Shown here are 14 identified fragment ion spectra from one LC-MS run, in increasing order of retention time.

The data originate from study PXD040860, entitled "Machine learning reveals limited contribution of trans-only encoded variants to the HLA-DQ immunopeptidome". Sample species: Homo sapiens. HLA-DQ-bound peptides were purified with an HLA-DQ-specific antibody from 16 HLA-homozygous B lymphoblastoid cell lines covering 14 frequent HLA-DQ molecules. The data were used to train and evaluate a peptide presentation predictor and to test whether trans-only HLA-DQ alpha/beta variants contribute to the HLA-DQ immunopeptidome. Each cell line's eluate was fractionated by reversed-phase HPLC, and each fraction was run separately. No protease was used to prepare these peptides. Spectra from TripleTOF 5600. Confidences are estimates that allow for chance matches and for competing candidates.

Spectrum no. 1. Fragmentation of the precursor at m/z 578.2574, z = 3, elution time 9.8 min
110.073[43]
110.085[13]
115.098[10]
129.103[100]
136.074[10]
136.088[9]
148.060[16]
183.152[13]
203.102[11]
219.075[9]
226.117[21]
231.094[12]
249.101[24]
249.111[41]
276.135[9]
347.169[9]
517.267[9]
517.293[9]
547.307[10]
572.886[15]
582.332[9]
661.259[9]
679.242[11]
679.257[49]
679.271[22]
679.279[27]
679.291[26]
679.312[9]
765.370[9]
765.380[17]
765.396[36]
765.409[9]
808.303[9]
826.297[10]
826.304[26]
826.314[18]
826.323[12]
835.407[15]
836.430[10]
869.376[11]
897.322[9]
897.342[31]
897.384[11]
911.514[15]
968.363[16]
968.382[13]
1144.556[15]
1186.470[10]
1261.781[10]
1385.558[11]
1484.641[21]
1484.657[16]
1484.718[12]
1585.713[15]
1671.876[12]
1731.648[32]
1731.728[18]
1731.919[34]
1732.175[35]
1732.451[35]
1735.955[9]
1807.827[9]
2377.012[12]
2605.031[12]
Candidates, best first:
- ERYDDM(ox)ASAMKAVTE - 0.98
Bond coverage: 7 of 14 | From protein: 14-3-3 protein eta (YWHAH, Q04917) | Position in protein: 18-32
Fragment ions: {"imm. Y": 136.074, "y1": 148.060, "y2-H2O": 231.094, "y2": 249.111, "y5": 547.307, "b5-H2O": 661.259, "b5": 679.271, "b6-H2O": 808.303, "b6": 826.304, "y8": 836.430, "b7": 897.342, "b10": 1186.470, "b12": 1385.558, "b13": 1484.657, "b14": 1585.713}

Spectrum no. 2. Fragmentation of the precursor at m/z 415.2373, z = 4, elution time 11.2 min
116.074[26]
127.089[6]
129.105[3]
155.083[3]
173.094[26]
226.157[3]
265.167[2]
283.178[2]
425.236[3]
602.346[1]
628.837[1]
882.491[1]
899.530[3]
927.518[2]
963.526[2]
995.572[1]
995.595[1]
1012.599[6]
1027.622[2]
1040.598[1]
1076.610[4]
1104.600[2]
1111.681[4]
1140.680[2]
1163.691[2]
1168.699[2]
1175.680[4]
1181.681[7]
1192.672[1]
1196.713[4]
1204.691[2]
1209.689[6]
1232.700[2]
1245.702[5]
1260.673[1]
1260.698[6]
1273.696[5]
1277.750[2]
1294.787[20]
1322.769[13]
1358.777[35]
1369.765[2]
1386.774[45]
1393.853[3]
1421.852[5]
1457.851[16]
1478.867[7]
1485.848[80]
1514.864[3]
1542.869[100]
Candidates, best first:
- GPKPLFRRM(ox)SSLVGP - 0.90
Bond coverage: 6 of 14 | From protein: B-lymphocyte antigen CD20 (MS4A1, P11836) | Position in protein: 26-40
Fragment ions: {"a2": 127.089, "b2": 155.083, "y2": 173.094, "internal PK": 226.157, "b3-H2O": 265.167, "b3": 283.178, "b11+++": 425.236, "b11-NH3++": 628.837, "b11-CH4SO": 1209.689, "a11": 1245.702, "y11-H2O": 1260.698, "b11": 1273.696, "a12": 1358.777, "b12-NH3": 1369.765, "b12": 1386.774, "b13-CH4SO": 1421.852, "a13": 1457.851, "b14-CH4SO": 1478.867, "b13": 1485.848, "b14": 1542.869}

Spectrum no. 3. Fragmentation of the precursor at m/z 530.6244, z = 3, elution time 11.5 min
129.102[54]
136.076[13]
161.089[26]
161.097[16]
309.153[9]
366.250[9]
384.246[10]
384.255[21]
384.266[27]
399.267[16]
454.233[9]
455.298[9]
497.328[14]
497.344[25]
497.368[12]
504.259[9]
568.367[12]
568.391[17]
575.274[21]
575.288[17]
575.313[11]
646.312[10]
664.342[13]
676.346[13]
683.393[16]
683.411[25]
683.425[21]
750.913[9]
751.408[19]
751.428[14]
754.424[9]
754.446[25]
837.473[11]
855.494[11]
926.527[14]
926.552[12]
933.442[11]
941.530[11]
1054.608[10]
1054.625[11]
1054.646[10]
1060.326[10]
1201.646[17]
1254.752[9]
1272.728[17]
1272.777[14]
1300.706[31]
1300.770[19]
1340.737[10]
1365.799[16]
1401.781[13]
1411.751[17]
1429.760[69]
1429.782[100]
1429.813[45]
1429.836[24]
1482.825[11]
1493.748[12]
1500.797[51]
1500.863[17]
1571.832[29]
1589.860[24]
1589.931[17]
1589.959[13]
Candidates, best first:
- AAKILADATAKM(ox)VEAA - 0.99
Bond coverage: 12 of 15 | From protein: Talin-1 (TLN1, Q9Y490) | Position in protein: 859-874
Fragment ions: {"y2": 161.089, "b4-H2O": 366.250, "b4": 384.266, "y9++": 454.233, "b5": 497.344, "b6": 568.391, "y6-H2O": 646.312, "y6": 664.342, "b7": 683.411, "b15++": 750.913, "y15-NH3++": 751.408, "b8": 754.446, "b9-H2O": 837.473, "b9": 855.494, "b10": 926.527, "b11": 1054.625, "b12": 1201.646, "a13": 1272.728, "b13": 1300.706, "a14": 1401.781, "b14-H2O": 1411.751, "b14": 1429.782, "b15-H2O": 1482.825, "b15": 1500.797, "precursor": 1589.860}

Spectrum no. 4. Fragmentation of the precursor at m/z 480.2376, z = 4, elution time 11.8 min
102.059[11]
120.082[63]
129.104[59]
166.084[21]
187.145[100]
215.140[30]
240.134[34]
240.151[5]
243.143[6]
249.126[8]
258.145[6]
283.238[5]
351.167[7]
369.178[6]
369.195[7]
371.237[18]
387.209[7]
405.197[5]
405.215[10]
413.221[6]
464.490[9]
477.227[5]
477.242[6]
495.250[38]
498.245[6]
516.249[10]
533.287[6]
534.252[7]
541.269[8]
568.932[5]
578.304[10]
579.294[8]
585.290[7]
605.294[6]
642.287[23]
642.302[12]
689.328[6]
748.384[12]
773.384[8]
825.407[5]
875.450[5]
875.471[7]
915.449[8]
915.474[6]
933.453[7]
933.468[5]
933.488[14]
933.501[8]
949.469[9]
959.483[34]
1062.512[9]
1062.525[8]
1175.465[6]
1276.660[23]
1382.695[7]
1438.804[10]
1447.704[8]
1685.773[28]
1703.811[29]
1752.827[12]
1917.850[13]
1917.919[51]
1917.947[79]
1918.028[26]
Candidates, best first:
- TIEKFEKEAAEM(ox)GKGSF - 0.90
Bond coverage: 5 of 16
Fragment ions: {"imm. F": 120.082, "y1": 166.084, "a2": 187.145, "b2": 215.140, "internal GKG": 243.143, "y5-H2O": 477.242, "y5": 495.250, "internal EKFE": 534.252, "y6": 642.287, "b6": 748.384, "b11": 1276.660, "y15-H2O": 1685.773, "y15": 1703.811, "b16": 1752.827, "precursor": 1917.919}

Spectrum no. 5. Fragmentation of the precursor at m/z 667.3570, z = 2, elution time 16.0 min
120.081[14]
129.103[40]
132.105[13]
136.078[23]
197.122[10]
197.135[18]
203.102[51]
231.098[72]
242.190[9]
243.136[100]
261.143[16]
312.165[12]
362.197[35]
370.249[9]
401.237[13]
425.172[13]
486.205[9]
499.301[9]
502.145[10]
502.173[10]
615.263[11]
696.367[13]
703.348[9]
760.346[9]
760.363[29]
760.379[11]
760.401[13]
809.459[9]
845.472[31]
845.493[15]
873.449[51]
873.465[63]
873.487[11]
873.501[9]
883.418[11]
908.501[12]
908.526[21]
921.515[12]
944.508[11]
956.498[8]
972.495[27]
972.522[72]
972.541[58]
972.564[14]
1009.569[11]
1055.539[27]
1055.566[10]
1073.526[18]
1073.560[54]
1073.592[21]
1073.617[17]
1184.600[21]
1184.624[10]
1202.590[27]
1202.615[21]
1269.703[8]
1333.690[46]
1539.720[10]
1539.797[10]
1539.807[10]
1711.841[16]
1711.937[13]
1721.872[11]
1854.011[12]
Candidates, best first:
- LKQEM(ox)GGIVTEL - 0.99
Bond coverage: 8 of 11 | From protein: CD82 antigen (CD82, P27701) | Position in protein: 113-124
Fragment ions: {"b2": 242.190, "y2-H2O": 243.136, "y2": 261.143, "y3": 362.197, "b3": 370.249, "b7-CH4SO": 696.367, "b6": 703.348, "b7": 760.363, "b8-CH4SO": 809.459, "b8": 873.449, "b9-CH4SO": 908.526, "b9": 972.522, "b10-CH4SO": 1009.569, "b10-H2O": 1055.566, "b10": 1073.560, "b11-H2O": 1184.600, "b11": 1202.615}

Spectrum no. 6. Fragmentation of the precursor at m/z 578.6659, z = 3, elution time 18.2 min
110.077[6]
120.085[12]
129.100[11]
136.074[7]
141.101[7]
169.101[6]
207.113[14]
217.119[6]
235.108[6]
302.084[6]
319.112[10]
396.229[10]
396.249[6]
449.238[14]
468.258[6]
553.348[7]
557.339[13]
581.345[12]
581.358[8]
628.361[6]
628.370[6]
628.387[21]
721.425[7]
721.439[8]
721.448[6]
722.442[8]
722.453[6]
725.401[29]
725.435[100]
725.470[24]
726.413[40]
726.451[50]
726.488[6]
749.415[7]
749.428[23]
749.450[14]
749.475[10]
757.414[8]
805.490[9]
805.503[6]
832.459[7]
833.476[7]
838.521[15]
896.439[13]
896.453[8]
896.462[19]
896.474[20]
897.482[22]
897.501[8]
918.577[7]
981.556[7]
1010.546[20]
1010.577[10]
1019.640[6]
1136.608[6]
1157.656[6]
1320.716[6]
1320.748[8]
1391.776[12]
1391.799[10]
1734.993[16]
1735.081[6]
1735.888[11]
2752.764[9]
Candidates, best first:
- VPRDIPAM(ox)LPAARLPT - 0.99
Bond coverage: 8 of 15 | From protein: Protein YIPF3 (YIPF3, Q9GZM5) | Position in protein: 318-333
Fragment ions: {"y2": 217.119, "b4": 468.258, "a5": 553.348, "y5": 557.339, "b5": 581.345, "y6": 628.370, "a7": 721.439, "y7": 725.435, "b7": 749.428, "y8": 838.521, "b8": 896.462, "y11-NH3": 1136.608}

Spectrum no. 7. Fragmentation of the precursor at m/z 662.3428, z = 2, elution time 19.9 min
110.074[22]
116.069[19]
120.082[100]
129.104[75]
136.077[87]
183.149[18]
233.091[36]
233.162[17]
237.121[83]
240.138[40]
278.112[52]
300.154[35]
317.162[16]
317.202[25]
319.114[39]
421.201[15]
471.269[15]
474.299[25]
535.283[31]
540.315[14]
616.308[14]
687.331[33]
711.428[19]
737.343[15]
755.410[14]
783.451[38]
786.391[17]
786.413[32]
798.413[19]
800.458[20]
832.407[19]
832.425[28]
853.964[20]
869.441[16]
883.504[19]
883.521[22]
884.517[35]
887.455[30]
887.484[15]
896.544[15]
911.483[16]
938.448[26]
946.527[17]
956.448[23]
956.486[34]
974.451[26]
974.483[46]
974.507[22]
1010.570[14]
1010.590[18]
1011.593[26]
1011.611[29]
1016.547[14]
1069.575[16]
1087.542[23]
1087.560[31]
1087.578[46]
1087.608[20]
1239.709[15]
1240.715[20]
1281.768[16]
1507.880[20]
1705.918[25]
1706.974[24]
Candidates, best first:
- SAEEKAAVTSLFA - 0.90
Bond coverage: 5 of 12 | From protein: Hemoglobin fetal subunit beta (P02081) | Position in protein: 3-15
Fragment ions: {"imm. F": 120.082, "y2": 237.121, "b11-H2O++": 535.283, "b7": 687.331, "b8": 786.391, "b9-H2O": 869.441, "b9": 887.455, "b10-H2O": 956.486, "b10": 974.483, "b11": 1087.560}

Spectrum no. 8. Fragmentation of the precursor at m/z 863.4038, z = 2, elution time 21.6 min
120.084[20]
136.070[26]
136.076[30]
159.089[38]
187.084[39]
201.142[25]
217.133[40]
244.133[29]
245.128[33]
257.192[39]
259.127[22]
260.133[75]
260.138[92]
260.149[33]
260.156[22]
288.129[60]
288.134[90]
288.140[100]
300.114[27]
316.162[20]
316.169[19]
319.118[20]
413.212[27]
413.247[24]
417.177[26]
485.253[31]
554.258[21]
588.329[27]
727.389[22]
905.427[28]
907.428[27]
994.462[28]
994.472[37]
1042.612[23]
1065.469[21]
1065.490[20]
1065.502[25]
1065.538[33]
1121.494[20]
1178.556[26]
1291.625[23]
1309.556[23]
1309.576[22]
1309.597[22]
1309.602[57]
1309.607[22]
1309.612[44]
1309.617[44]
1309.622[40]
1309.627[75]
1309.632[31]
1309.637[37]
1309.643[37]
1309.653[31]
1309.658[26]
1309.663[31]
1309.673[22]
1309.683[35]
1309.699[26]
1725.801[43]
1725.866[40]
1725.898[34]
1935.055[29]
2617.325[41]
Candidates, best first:
- TWEPFASGKTSESGEL - 0.90
Bond coverage: 5 of 15
Fragment ions: {"imm. W": 159.089, "a2": 260.138, "b2": 288.134, "b3": 417.177, "y9": 907.428, "y10": 994.472, "y11": 1065.502, "y13-H2O": 1291.625, "y13": 1309.627, "precursor": 1725.801}

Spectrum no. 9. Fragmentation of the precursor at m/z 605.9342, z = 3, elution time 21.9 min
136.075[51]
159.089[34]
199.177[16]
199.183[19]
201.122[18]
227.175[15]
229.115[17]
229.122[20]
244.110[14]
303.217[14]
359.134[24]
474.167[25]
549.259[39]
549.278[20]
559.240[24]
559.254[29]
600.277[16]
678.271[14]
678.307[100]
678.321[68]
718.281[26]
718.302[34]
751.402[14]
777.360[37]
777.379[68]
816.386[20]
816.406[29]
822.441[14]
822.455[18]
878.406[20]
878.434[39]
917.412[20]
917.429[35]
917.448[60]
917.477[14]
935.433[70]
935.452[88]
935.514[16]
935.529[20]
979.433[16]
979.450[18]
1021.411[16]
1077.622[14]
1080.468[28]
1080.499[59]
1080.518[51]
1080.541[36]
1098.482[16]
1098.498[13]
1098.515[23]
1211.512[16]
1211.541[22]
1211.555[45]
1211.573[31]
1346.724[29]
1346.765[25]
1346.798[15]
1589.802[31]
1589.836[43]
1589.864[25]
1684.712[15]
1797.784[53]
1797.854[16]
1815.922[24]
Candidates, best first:
- IDDGWMYGTVERTGDT - 0.90
Bond coverage: 7 of 15 | From protein: LIM and SH3 domain protein 1 (LASP1, Q14847) | Position in protein: 235-250
Fragment ions: {"imm. Y": 136.075, "imm. W": 159.089, "a2": 201.122, "b2": 229.115, "internal DGW": 359.134, "y5": 549.259, "y6": 678.307, "b6": 718.281, "y7": 777.379, "y8": 878.434, "y9-H2O": 917.429, "y9": 935.452, "b9-H2O": 1021.411, "y10-H2O": 1080.499, "y10": 1098.498, "y11-H2O": 1211.541, "y15-H2O": 1684.712}

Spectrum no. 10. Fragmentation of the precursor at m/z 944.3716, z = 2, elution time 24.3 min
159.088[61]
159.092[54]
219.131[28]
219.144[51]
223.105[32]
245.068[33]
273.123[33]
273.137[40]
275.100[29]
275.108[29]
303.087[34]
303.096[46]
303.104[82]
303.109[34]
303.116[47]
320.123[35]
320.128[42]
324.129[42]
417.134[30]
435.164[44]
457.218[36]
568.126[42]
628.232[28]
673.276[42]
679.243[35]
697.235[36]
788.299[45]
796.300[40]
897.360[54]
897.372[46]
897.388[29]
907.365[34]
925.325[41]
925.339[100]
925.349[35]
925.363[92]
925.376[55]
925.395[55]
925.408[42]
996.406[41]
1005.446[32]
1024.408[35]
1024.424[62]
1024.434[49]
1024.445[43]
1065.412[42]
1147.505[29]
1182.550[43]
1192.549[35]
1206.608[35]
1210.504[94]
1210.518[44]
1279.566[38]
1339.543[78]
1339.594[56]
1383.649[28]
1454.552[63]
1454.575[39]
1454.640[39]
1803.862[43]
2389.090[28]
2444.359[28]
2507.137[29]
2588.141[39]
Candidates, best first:
- LDEDEDAHVWEDNWD - 0.99
Bond coverage: 7 of 14 | From protein: 26S proteasome complex subunit SEM1 (SEM1, P60896) | Position in protein: 30-44
Fragment ions: {"imm. W": 159.092, "y2": 320.123, "y3-NH3": 417.134, "b7": 788.299, "a8": 897.360, "b8": 925.349, "b9": 1024.424, "b10": 1210.504, "b11": 1339.543, "b12": 1454.575}

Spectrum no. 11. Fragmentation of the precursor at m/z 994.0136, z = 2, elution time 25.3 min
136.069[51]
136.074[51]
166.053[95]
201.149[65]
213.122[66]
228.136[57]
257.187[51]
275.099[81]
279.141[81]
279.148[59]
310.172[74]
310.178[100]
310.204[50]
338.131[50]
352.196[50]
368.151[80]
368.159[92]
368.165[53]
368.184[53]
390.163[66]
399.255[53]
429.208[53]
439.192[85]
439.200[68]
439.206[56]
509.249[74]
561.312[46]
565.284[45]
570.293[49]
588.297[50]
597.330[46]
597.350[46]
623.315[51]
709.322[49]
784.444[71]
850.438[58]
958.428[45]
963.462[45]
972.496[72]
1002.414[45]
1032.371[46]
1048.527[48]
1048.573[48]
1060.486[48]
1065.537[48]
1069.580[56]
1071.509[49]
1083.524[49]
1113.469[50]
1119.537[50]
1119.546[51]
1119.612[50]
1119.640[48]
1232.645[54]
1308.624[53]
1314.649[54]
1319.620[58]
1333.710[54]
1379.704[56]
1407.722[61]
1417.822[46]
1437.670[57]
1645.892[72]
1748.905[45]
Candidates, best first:
- EAQGALANIAVDKANLEIM(ox) - 0.90
Bond coverage: 5 of 18 | From protein: HLA class II histocompatibility antigen, DR alpha chain (HLA-DRA, P01903) | Position in protein: 80-98
Fragment ions: {"y1": 166.053, "y2": 279.141, "b4-H2O": 368.159, "y3-H2O": 390.163, "b5-H2O": 439.192, "b6": 570.293, "b7-H2O": 623.315, "b9-H2O": 850.438, "y9": 1048.527, "y11": 1232.645}

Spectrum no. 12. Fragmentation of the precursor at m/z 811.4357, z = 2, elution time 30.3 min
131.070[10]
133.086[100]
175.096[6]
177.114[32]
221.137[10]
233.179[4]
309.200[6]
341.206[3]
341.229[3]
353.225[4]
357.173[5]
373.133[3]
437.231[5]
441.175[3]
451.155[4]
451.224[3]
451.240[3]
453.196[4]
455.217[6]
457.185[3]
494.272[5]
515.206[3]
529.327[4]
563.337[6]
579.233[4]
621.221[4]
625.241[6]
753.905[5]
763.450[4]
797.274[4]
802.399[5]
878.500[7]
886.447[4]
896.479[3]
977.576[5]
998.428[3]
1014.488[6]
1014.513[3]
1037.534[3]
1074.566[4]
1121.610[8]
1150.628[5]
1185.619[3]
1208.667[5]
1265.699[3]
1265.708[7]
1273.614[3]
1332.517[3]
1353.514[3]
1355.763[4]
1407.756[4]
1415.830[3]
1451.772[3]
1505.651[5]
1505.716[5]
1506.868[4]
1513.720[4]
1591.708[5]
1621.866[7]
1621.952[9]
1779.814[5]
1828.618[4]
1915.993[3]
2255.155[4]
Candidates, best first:
- VAGEGSGSVSLALHLQP - 0.90
Bond coverage: 8 of 16 | From protein: Tumor necrosis factor ligand superfamily member 9 (TNFSF9, P41273) | Position in protein: 153-169
Fragment ions: {"b4": 357.173, "y4": 494.272, "b16++": 753.905, "y8": 878.500, "y9": 977.576, "y11": 1121.610, "y12": 1208.667, "y13": 1265.699, "y15": 1451.772}

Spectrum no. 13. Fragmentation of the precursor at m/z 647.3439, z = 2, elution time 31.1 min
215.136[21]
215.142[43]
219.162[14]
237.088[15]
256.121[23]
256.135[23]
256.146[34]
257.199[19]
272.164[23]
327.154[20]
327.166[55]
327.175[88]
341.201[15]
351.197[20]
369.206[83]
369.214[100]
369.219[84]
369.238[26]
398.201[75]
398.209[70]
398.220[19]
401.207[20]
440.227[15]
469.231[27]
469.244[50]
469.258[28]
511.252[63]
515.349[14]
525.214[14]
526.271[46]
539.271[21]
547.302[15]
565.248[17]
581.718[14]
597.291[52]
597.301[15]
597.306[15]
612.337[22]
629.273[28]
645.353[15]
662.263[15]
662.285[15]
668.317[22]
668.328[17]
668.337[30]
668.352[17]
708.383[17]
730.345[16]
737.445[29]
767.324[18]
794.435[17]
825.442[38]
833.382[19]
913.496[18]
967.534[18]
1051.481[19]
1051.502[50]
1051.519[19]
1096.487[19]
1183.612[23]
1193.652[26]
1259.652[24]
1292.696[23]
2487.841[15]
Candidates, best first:
- (ac)-AAAAAAGAASGLPGPV - 0.99
Bond coverage: 9 of 15 | From protein: Importin-9 (IPO9, Q96P70) | Position in protein: 2-17
Fragment ions: {"y2": 215.142, "y3": 272.164, "b4": 327.166, "y4": 369.214, "b5": 398.201, "b6": 469.244, "b7": 526.271, "b8": 597.301, "b9": 668.337, "y10": 825.442, "y12": 967.534}

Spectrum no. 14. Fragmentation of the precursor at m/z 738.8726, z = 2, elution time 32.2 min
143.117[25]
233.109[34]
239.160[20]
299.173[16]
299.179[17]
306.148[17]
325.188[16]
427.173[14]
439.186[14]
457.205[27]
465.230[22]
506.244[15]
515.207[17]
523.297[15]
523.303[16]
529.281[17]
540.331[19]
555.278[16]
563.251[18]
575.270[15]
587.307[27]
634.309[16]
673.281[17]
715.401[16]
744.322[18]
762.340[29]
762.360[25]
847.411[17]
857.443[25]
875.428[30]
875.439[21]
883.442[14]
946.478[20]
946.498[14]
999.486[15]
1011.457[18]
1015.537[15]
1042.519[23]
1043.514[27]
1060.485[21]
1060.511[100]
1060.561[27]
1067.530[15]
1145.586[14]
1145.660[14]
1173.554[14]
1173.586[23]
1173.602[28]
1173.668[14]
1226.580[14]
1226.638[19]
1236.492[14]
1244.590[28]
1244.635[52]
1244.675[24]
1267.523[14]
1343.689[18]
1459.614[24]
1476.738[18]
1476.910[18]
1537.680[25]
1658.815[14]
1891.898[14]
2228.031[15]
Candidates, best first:
- ASFEAQGALANIAVD - 0.98
Bond coverage: 8 of 14 | From protein: HLA class II histocompatibility antigen, DR alpha chain (HLA-DRA, P01903) | Position in protein: 77-91
Fragment ions: {"y2": 233.109, "internal LAN": 299.173, "b3": 306.148, "b7-H2O": 673.281, "y7": 715.401, "b8-H2O": 744.322, "b8": 762.340, "b9": 875.428, "b10": 946.478, "b11": 1060.511, "b12": 1173.586, "b13-H2O": 1226.638, "b13": 1244.635, "b14": 1343.689, "precursor": 1476.738}